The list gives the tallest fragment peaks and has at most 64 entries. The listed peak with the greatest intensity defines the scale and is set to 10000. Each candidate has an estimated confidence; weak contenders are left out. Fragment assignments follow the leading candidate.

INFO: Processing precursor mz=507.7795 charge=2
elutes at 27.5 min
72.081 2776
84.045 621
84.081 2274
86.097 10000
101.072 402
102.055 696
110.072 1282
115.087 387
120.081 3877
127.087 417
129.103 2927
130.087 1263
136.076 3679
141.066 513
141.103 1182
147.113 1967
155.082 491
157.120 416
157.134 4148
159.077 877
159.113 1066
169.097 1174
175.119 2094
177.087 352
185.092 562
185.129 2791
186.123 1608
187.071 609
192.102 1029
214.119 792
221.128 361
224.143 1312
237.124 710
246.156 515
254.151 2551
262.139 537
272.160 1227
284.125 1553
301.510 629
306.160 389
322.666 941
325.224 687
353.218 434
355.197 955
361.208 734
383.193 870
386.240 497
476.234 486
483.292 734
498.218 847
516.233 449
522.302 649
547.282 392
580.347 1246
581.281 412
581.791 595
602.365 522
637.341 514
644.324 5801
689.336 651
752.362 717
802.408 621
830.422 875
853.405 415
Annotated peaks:
  72.081 Imm-V
  84.081 Imm-K-NH3
  86.097 Imm-L/I
  129.103 y1-H2O
  130.087 y1-NH3
  141.066 AS-H2O internal
  141.103 PA-CO internal
  147.113 y1
  157.134 a2
  159.077 AS internal
  169.097 PA internal
  185.129 b2
  187.071 AD internal
  254.151 b3-H2O
  262.139 y2
  272.160 b3
  284.125 PAD internal
  322.666 y6++
  353.218 b4-H2O
  355.197 ASVP internal
  361.208 y3
  383.193 VPAD internal
  476.234 y4
  498.218 PADVD internal
  644.324 y6
  830.422 y8
Peptide call: LASVPADVDK (prob. 99%)
Modified residues: none
Calculated mass: 1013.5393 Da
Bonds covered: 7 of 9
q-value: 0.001
Residues whose order the peaks leave open: L1-A2, P5-A6

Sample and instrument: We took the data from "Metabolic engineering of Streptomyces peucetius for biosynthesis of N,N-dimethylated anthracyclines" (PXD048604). Derived from Streptomyces peucetius subsp. caesius. The proteins underwent trypsin digestion. Tandem mass spectra were obtained on Q Exactive HF by means of HCD fragmentation.